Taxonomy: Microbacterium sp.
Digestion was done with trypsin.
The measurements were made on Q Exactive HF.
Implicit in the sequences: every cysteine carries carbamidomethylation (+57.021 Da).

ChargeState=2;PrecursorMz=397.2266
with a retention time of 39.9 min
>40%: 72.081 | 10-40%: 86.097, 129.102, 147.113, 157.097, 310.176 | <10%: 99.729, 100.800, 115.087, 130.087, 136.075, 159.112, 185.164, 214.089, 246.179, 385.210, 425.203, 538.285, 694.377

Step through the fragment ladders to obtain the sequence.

The 2+ precursor ion, m/z 397.2266, has neutral mass 792.439 Da.

Take water plus a proton (19.018) as the start and read the y series from the C-terminus:
y1 147.113: +128.095 = K
y2 310.176: +163.063 = Y
y3 425.203: +115.027 = D
y4 538.285: +113.082 = L/I
y ion 694.377: +156.092 = a mass that would fit R, or G + V
What remains between the final y ion and the whole peptide (MH+)? 99.07 = V

That gives V[156.092]LDYK; these steps do not settle the rest. Leu and Ile weigh the same, so both are written L.

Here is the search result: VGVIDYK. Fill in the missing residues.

GV weighs 156.090, for the gap of 156.092.
Peptide mass: 792.438 Da (calculated).

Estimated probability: 0.99
Fragment matches: y1 at 147.113; y2 at 310.176; y3 at 425.203; y4 at 538.285; y6 at 694.377; b2 at 157.097; y1-NH3 at 130.087; a2 at 129.102; int(GVID) at 385.210; imm V at 72.081; imm L/I at 86.097; imm Y at 136.075